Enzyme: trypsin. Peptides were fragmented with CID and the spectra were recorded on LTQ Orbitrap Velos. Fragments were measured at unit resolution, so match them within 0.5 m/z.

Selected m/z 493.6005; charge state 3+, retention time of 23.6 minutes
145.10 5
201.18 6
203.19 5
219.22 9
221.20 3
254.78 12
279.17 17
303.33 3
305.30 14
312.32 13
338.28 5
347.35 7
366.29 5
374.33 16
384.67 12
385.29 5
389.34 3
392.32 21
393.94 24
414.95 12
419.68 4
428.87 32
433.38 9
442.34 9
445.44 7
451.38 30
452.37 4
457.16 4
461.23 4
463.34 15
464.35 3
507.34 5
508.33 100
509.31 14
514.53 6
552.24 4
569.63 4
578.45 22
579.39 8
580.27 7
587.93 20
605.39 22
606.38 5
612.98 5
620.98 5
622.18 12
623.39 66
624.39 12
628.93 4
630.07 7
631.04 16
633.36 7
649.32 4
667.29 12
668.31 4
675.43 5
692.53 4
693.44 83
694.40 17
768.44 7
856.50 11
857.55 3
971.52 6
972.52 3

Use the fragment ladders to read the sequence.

The 3+ precursor at m/z 493.6005 corresponds to a neutral mass of 1477.780 Da.

Take water plus a proton (19.018) as the start and read the y series from the C-terminus:
y1 451.38: +432.36 = K(+304.21)
y2 508.33: +56.95 = G
y3 623.39: +115.06 = D
MH+ - last y ion: 855.40 = an unassigned stretch

b series, N-terminal residue first, counted from a proton (1.007):
b1 392.32: +391.31 = S with the terminal +304.21
b? 578.45: +186.13 = a gap that fits W, or A + D, or E + G, or S + V (order open)
b? 693.44: +114.99 = D
b? 856.50: +163.06 = Y
b? 971.52: +115.02 = D
Last b ion to whole peptide (MH+, less water): 489.26 = a gap that fits G + K(+304.21) (order open)

From these steps alone: (itraq8)-S(186.13 Da)DYDGK(itraq8).

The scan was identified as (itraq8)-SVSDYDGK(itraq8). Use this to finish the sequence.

186.13: VS, 186.100 by calculation
Calculated mass 1477.787 Da; observed 1477.780 Da.

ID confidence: 99%
Marked peaks: y2++ = 254.78 | y3++ = 312.32 | b4-H2O++ = 338.28 | b4++ = 347.35 | b1 = 392.32 | y4++ = 393.94 | b5++ = 428.87 | y1-H2O = 433.38 | y5-H2O++ = 442.34 | y1 = 451.38 | y1 isotope = 452.37 | a2 = 463.34 | y2 = 508.33 | y2 isotope = 509.31 | b3 = 578.45 | b3 isotope = 579.39 | y3-H2O = 605.39 | y3 = 623.39 | y3 isotope = 624.39 | b4-H2O = 675.43 | b4 = 693.44 | b4 isotope = 694.40 | y4-H2O = 768.44 | b5 = 856.50 | b5 isotope = 857.55 | b6 = 971.52 | b6 isotope = 972.52